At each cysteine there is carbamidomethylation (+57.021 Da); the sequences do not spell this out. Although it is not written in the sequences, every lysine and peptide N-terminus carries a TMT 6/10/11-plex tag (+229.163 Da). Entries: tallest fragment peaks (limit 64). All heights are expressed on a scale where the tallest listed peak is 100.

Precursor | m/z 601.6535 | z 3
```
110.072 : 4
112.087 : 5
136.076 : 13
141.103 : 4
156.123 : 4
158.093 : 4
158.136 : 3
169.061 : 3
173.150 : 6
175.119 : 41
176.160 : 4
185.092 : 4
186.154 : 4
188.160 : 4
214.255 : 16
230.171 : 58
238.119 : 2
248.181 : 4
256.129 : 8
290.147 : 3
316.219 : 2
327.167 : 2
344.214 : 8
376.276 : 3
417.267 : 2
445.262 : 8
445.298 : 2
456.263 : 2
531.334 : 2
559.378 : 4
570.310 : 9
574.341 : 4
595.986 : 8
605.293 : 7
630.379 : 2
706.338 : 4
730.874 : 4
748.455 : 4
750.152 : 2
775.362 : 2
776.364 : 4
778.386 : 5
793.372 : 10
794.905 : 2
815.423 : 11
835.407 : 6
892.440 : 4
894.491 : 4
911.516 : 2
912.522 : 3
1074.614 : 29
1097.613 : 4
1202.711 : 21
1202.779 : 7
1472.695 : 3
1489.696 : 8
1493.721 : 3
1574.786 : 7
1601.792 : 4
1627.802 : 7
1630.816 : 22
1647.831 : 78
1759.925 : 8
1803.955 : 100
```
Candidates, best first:
  NTCTSVYTKDR (near certain)
Modifications: only the fixed ones
Formula: C70[13C]8H129N19[15N]2O25S
Calculated mass: 1801.9398 Da
Precursor neutral mass: 1801.939 Da
Order taken from the database: T8-K9
Marked peaks: y1 175.12 | y2 290.15 | y4 748.46 | y5 911.52 | y5^2 456.26 | y7 1097.61 | b1 344.21 | b2 445.26 | b3 605.29 | b4 706.34 | b5 793.37 | b6 892.44 | y1-NH3 158.09 | y3-NH3 630.38 | y5-NH3 894.49 | b5-H2O 775.36 | a1 316.22 | a2 417.27 | internal TKD 574.34 | imm(R-NH3) 112.09 | imm(Y) 136.08 | intact tag 230.17

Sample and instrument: Organism: Homo sapiens. The protease here was trypsin. Spectra from Q Exactive HF-X. The peak lists were processed by MaxQuant, which moves fragments of known charge to their 1+ m/z.